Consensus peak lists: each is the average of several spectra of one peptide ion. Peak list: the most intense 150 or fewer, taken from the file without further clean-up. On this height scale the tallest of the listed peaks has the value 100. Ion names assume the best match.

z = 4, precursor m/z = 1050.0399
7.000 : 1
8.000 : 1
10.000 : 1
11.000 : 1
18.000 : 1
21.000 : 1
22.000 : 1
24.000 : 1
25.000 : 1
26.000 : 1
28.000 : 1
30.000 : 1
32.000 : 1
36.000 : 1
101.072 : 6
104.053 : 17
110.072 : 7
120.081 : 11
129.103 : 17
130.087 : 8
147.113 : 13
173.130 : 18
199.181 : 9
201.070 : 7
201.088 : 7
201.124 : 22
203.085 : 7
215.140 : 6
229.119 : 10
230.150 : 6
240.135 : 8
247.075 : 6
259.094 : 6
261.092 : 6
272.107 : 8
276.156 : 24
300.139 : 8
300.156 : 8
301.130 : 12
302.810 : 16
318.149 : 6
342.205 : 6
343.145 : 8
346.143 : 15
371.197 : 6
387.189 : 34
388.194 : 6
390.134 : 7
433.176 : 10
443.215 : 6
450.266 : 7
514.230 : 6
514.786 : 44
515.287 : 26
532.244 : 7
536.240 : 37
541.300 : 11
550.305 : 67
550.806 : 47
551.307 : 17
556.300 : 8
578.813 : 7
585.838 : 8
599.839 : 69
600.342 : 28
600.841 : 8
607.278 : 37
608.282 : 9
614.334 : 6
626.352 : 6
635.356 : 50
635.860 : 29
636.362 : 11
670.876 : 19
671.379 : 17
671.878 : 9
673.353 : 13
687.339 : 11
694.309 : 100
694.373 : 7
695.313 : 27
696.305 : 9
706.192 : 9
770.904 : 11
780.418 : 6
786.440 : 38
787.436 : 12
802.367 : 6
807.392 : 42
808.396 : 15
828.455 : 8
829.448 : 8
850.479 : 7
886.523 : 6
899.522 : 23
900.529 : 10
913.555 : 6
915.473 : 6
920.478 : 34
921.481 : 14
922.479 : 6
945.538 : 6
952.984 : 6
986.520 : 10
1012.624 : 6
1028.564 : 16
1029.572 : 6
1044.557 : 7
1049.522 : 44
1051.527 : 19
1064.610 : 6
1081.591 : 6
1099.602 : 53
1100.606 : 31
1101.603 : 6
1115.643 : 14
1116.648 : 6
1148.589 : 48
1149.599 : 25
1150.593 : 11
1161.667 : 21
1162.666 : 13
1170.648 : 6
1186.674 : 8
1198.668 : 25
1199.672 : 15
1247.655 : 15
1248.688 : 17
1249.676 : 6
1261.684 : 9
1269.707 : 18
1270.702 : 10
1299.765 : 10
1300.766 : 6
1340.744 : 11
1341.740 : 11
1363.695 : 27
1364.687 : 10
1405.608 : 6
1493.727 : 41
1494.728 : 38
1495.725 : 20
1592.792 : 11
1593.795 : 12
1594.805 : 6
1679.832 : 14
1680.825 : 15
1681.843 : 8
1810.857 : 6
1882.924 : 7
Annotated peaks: 1161.67 = y13 | 1363.70 = y27^2 | 201.12 = b2 | 673.35 = b6 | 786.44 = b7 | 899.52 = b8 | 450.27 = b8^2 | 1028.56 = b9 | 514.79 = b9^2 | 1099.60 = b10 | 550.31 = b10^2 | 1198.67 = b11 | 599.84 = b11^2 | 1269.71 = b12 | 635.36 = b12^2 | 1340.74 = b13 | 670.88 = b13^2 | 1081.59 = b10-H2O | 541.30 = b10-H2O^2 | 626.35 = b12-H2O^2 | 770.90 = b15-H2O^2 | 173.13 = a2 | 300.14 = internal MSV-H2O | 300.16 = internal EAV | 318.15 = internal MSV | 342.21 = internal VEL | 371.20 = internal EAVA | 387.19 = internal EEK | 443.22 = internal DVVE | 101.07 = immonium Q | 104.05 = immonium M | 120.08 = immonium F | 388.19 = internal EEK iso1 | 515.29 = b9^2 iso1 | 550.81 = b10^2 iso1 | 551.31 = b10^2 iso2 | 600.34 = b11^2 iso1 | 600.84 = b11^2 iso2 | 635.86 = b12^2 iso1 | 636.36 = b12^2 iso2 | 671.38 = b13^2 iso1 | 671.88 = b13^2 iso2 | 787.44 = b7 iso1 | 900.53 = b8 iso1 | 1029.57 = b9 iso1 | 1100.61 = b10 iso1 | 1101.60 = b10 iso2 | 1162.67 = y13 iso1 | 1199.67 = b11 iso1 | 1270.70 = b12 iso1 | 1341.74 = b13 iso1
Peptide candidates:
1. SITKDQIIEAVAAMSVM[Oxidation]DVVELISAM[Oxidation]EEKFGVSAAAAVAVA, 45%
2. SITKDQIIEAVAAM[Oxidation]SVM[Oxidation]DVVELISAMEEKFGVSAAAAVAVA, 25%
3. SITKDQIIEAVAAM[Oxidation]SVMDVVELISAM[Oxidation]EEKFGVSAAAAVAVA, 20%
Positional isomers that this scan does not fully resolve.

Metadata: Origin (species): Escherichia coli. Spectra were acquired by HCD fragmentation.